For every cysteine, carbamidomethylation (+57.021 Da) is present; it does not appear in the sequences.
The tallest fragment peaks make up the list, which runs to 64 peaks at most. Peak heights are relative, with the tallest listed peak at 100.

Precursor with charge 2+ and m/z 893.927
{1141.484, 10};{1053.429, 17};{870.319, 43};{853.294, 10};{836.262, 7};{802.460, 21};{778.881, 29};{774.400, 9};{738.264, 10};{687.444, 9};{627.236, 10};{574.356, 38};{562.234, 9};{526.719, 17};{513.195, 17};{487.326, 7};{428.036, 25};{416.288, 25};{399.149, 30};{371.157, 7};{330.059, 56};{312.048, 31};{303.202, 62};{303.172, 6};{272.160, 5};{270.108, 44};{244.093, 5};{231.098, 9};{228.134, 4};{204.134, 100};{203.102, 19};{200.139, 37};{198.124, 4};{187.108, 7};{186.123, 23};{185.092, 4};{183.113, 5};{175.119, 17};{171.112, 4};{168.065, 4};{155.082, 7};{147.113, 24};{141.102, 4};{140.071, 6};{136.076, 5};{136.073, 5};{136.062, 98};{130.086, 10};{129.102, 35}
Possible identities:
1) TEPGDENNQDISALVGK (confidence 0.98)
Monoisotopic mass: 1785.8381 Da; Matched intensity: 53%
Interpreted peaks: 129.102 (y1-H2O+) | 130.086 (y1-NH3+) | 147.113 (y1+) | 186.123 (y2-H2O+) | 187.108 (y2-NH3+) | 203.102 (a2+) | 204.134 (y2+) | 231.098 (b2+) | 270.108 (internal PGD) | 272.160 (internal ISA) | 303.202 (y3+) | 399.149 (internal EPGD) | 416.288 (y4+) | 487.326 (y5+) | 513.195 (internal PGDEN) | 574.356 (y6+) | 627.236 (internal PGDENN) | 687.444 (y7+) | 778.881 (y15++) | 802.460 (y8+)

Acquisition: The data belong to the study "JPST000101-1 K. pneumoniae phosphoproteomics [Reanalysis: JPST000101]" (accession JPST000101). Species: Klebsiella pneumoniae. Sample conditions: extract: phosphopeptide enrichment. Digestion protease: trypsin. Data acquired on TripleTOF 5600.